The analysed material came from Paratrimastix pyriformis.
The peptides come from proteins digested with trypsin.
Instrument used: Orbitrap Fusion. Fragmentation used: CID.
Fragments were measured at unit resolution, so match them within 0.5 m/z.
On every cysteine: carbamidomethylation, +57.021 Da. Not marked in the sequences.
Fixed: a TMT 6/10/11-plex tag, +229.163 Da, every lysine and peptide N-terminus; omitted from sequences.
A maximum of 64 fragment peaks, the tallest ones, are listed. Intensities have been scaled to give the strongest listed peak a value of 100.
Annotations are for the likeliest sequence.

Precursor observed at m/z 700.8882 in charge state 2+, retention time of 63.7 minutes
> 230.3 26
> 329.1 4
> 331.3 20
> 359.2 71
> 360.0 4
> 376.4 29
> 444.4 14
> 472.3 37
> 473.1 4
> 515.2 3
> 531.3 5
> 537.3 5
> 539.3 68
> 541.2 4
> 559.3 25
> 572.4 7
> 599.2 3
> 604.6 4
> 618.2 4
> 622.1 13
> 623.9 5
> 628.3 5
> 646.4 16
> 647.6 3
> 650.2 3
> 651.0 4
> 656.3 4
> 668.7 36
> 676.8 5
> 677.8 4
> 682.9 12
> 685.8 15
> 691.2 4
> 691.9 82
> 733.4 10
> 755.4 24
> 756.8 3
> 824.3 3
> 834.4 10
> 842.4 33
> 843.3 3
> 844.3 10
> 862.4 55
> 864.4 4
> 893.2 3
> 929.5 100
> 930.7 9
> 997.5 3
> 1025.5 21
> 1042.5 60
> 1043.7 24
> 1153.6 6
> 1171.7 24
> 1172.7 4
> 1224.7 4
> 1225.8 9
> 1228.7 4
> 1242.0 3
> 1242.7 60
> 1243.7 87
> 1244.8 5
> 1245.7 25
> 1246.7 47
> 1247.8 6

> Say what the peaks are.
331.3 a1 | 359.2 b1 | 376.4 y1 | 444.4 a2 | 472.3 b2 | 473.1 b2 13C | 531.3 a3 | 539.3 y2 | 559.3 b3 | 628.3 b4-H2O | 646.4 b4 | 691.9 precursor-H2O++ | 733.4 b5 | 755.4 y4 | 842.4 y5 | 843.3 y5 13C | 844.3 b6-H2O | 862.4 b6 | 929.5 y6 | 997.5 a7 | 1025.5 b7 | 1042.5 y7 | 1043.7 y7 13C

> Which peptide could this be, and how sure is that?
EISSSEYK
Confidence: 0.99

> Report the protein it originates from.
Coiled-coil domain-containing protein 47 (PAPYR_8039, A0ABQ8UEV3), residues 99 to 106.